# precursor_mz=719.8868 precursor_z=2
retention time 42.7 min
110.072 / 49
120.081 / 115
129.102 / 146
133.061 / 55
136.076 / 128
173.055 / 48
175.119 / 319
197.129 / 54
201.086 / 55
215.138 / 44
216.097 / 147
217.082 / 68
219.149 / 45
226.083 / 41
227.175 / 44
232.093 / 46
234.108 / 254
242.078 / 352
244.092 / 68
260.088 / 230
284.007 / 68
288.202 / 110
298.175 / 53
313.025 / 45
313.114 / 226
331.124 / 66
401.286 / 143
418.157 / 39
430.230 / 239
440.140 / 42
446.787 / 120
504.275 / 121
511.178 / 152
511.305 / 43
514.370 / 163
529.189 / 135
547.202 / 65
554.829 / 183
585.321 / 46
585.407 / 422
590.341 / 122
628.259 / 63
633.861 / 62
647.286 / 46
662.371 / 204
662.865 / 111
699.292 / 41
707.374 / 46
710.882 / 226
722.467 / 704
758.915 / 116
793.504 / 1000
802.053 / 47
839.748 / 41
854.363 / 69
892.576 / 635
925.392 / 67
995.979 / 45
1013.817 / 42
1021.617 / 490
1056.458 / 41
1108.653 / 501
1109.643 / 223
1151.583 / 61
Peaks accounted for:
| m/z | ion |
|---|---|
| 175.119 | y1 +R |
| 288.202 | y2 +L |
| 401.286 | y3 +L |
| 514.370 | y4 +L |
| 585.407 | y5 +A |
| 722.467 | y6 +H |
| 793.504 | y7 +A |
| 892.576 | y8 +V |
| 446.787 | y8^2+ |
| 1021.617 | y9 +E |
| 511.305 | y9^2+ |
| 1108.653 | y10 +S |
| 554.829 | y10^2+ |
| 590.341 | y11^2+ +A |
| 633.861 | y12^2+ +S |
| 662.371 | y13^2+ +G |
| 173.055 | b2 +DG |
| 260.088 | b3 +S |
| 331.124 | b4 +A |
| 418.157 | b5 +S |
| 547.202 | b6 +E |
| 854.363 | b9 +VAH |
| 925.392 | b10 +A |
| 1151.583 | b12 +LL |
| 242.078 | b3-H2O |
| 313.114 | b4-H2O |
| 529.189 | b6-H2O |
| 628.259 | b7-H2O |
| 699.292 | b8-H2O |
| 232.093 | a3 |
| 710.882 | precursor-H2O^2+ |
| 216.097 | int. GSA |
| 217.082 | int. SE |
| 227.175 | int. LL |
| 110.072 | Imm-H |
Proposed peptide: DGSASEVAHALLLR
Match confidence: very strong, 99%
Modifications: none
Chemical formula: C61H103N19O21
Calculated monoisotopic mass: 1437.7576 Da
Precursor mass error: +1.0 ppm
Explained intensity: 74%
Backbone bonds with an ion: 13 of 13
Protein: Ceramide kinase-like protein (CERKL, Q49MI3)
Location: 259-272
Species: Homo sapiens
Measured neutral mass: 1437.759 Da
Residues the ladder does not order: none

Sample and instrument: Sample from Homo sapiens. The fragmentation method was HCD.